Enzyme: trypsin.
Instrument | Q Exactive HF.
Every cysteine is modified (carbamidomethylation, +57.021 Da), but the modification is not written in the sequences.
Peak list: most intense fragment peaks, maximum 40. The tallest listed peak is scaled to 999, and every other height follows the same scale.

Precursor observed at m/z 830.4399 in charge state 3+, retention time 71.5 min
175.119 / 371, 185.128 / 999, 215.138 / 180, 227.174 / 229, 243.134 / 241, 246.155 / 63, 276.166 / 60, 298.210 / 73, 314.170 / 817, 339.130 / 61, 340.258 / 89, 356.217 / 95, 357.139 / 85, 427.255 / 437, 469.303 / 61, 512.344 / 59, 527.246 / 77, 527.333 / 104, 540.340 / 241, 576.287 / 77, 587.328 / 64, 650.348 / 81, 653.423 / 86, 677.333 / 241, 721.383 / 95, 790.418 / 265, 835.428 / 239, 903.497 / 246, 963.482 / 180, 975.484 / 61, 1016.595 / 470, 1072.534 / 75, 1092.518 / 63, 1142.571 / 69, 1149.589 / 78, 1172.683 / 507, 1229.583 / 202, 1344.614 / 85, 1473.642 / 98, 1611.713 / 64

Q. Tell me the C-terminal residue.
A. Arginine [R].

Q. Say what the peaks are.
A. 175.119 (y1 +R) | 650.348 (y6) | 721.383 (y7 +A) | 835.428 (y8 +N) | 963.482 (y9 +Q) | 1092.518 (y10 +E) | 1229.583 (y11 +H) | 1344.614 (y12 +D) | 1473.642 (y13 +E) | 975.484 (y17^2+) | 185.128 (b2 +AL) | 314.170 (b3 +E) | 427.255 (b4 +L) | 540.340 (b5 +L) | 653.423 (b6 +L) | 1149.589 (b21-17^2+) | 512.344 (a5) | 215.138 (int LE-28) | 227.174 (int LL) | 243.134 (int LE) | 340.258 (int LLL) | 356.217 (int LEL) | 469.303 (int LELL)

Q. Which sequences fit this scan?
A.
  ALELLLILHEDHEQNASTSTVR, firm, 99%
Probable second peptide in the scan: ESTGLGVLLITHYTR/2 at m/z 830.46, with 276.166 (y2) | 576.287 (y4) | 677.333 (y5) | 790.418 (y6) | 903.497 (y7) | 1016.595 (y8) | 1172.683 (y10)